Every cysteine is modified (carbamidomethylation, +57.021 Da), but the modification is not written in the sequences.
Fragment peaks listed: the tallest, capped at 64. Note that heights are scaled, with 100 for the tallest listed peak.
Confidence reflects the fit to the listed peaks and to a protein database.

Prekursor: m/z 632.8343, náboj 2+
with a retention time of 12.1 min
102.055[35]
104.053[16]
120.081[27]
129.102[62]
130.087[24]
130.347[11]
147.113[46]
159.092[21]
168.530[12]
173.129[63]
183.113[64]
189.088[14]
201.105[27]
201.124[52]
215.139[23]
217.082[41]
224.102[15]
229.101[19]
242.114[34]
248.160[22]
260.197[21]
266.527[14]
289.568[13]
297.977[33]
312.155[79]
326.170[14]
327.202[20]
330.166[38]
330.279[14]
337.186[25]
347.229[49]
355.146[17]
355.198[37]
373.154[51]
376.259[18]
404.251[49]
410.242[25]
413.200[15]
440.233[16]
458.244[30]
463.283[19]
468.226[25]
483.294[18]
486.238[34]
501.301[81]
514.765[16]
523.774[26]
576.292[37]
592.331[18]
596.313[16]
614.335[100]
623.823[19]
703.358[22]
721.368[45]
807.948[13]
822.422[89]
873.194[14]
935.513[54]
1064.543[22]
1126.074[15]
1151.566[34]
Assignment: ISELTEESKTK
Probability: 99%
Alternatives: -
Modifications: none | Calculated mass: 1263.6558 Da | Explained intensity: 50% | Backbone bonds with an ion: 10 of 10 | Protein's organism: Salmo salar | Neutral mass: 1263.654 Da | Residues the ladder does not order: none
What each peak is: {"E immonium": 102.055, "y1-H2O": 129.102, "y1-NH3": 130.087, "y1": 147.113, "a2": 173.129, "b2-H2O": 183.113, "SE-CO internal": 189.088, "b2": 201.124, "LT internal": 215.139, "SE internal": 217.082, "y2": 248.160, "b3-H2O": 312.155, "b3": 330.166, "y3": 376.259, "y4": 463.283, "y9-H2O++": 523.774, "y10++": 576.292, "y5": 592.331, "precursor-H2O++": 623.823, "y6-H2O": 703.358, "y6": 721.368, "y7": 822.422, "y8": 935.513, "y9": 1064.543, "y10": 1151.566}

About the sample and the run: The sample derives from Salmo salar. Sample conditions: material: blood serum. The digesting enzyme was trypsin. Note that the data were acquired on Q Exactive with HCD fragmentation.